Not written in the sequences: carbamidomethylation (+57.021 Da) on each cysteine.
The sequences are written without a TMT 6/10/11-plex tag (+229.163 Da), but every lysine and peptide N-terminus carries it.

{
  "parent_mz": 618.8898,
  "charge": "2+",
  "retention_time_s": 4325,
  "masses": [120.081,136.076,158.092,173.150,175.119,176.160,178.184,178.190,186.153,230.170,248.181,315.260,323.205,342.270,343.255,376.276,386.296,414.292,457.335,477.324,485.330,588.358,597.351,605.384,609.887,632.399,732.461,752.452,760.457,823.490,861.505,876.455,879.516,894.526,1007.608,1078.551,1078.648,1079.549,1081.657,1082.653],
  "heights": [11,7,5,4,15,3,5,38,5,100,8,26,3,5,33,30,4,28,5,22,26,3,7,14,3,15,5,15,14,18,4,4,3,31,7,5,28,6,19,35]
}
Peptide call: IAAFQTK
ID confidence: very strong, 99%
Elemental formula: C52[13C]8H99N11[15N]2O14 | Monoisotopic mass: 1235.7644 Da | Precursor error: +0.6 ppm | Explained intensity: 66% | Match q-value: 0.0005 | Protein: Protein HEG homolog 1 (HEG1, Q9ULI3) | Protein positions: 221-227 | Neutral mass: 1235.765 Da | Residues the ladder does not order: none
Peak annotations: {"120.081": "imm F", "230.170": "cleaved tag", "315.260": "a1", "343.255": "b1", "376.276": "y1", "386.296": "a2", "414.292": "b2", "457.335": "a3", "477.324": "y2", "485.330": "b3", "588.358": "y3-17", "605.384": "y3", "609.887": "prec-18(2+)", "632.399": "b4", "732.461": "a5", "752.452": "y4", "760.457": "b5", "823.490": "y5", "861.505": "b6", "894.526": "y6"}

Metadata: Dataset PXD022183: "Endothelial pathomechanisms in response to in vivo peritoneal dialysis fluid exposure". The sample analysed here came from Homo sapiens. Proteolytic enzyme: trypsin. Instrument and fragmentation method: Q Exactive, HCD.